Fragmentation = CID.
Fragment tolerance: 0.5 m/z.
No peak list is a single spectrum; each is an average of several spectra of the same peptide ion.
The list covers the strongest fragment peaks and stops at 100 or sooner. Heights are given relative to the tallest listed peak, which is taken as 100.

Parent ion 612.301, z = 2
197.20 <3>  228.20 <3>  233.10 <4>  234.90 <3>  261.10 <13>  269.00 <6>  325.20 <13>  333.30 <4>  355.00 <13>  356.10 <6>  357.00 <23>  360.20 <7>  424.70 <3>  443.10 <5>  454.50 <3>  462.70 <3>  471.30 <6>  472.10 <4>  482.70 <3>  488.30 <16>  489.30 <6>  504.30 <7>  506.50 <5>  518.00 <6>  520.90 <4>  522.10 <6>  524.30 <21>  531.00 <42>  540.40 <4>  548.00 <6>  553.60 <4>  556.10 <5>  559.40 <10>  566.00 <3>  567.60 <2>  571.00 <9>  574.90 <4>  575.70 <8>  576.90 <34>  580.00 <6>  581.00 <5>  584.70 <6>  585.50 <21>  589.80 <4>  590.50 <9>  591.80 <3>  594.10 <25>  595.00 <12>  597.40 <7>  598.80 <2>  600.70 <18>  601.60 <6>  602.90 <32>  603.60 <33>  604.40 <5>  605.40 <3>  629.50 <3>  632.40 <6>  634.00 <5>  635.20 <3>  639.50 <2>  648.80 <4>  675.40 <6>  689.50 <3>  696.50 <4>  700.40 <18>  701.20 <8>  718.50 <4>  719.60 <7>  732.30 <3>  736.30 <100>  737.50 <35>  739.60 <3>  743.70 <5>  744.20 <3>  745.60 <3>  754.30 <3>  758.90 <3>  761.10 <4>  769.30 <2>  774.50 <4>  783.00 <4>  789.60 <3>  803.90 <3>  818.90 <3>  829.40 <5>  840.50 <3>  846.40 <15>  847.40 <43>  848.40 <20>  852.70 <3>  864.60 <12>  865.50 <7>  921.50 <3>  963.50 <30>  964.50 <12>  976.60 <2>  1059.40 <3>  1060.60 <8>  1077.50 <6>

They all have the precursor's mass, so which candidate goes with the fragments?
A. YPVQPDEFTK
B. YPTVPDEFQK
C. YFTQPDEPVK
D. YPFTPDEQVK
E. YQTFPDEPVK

YPVQPDEFTK, labeled A. Counting the matched b and y ions gives 16 for A, 7 for B, 5 for C, 6 for D and 5 for E.

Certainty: 99%
Peak identities: 233.10 -> a2, 261.10 -> b2, 360.20 -> b3, 471.30 -> b4-NH3, 488.30 -> b4, 489.30 -> b4 isotope, 524.30 -> y4, 531.00 -> y9 2+, 603.60 -> parent-H2O 2+, 700.40 -> b6, 736.30 -> y6, 829.40 -> b7, 846.40 -> y7-H2O, 847.40 -> y7-NH3, 848.40 -> y7-NH3 isotope, 864.60 -> y7, 865.50 -> y7 isotope, 963.50 -> y8, 964.50 -> y8 isotope, 1060.60 -> y9, 1077.50 -> b9